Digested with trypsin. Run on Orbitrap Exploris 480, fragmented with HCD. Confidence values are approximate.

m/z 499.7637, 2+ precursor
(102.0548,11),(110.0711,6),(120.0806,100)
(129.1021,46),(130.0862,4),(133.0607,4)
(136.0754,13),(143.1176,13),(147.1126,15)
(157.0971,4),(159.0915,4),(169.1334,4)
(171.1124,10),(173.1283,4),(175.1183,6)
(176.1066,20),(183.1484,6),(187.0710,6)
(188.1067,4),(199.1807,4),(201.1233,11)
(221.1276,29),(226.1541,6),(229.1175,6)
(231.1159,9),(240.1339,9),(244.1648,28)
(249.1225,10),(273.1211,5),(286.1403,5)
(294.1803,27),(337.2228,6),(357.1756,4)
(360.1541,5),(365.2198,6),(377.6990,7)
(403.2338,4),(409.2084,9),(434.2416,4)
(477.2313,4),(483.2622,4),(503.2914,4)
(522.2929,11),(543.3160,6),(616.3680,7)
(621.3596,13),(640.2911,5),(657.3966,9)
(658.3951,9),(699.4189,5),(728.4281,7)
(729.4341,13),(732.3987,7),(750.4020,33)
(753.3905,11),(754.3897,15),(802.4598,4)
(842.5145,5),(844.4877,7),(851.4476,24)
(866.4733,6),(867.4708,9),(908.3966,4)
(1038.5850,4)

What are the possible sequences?
FTEVLDFK
Chance of being right: 0.99
Alternative assignments: none close

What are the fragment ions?
102.0548,imm(E)
120.0806,imm(F)
129.1021,y1-H2O
130.0862,y1-NH3
147.1126,y1
201.1233,int. EV-CO
221.1276,a2
229.1175,int. EV
231.1159,b2-H2O
249.1225,b2
294.1803,y2
360.1541,b3-H2O
409.2084,y3
477.2313,b4
522.2929,y4
621.3596,y5
732.3987,y6-H2O
750.4020,y6
851.4476,y7

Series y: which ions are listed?
y1, y2, y3, y4, y5, y6 and y7.

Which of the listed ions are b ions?
b2 and b4.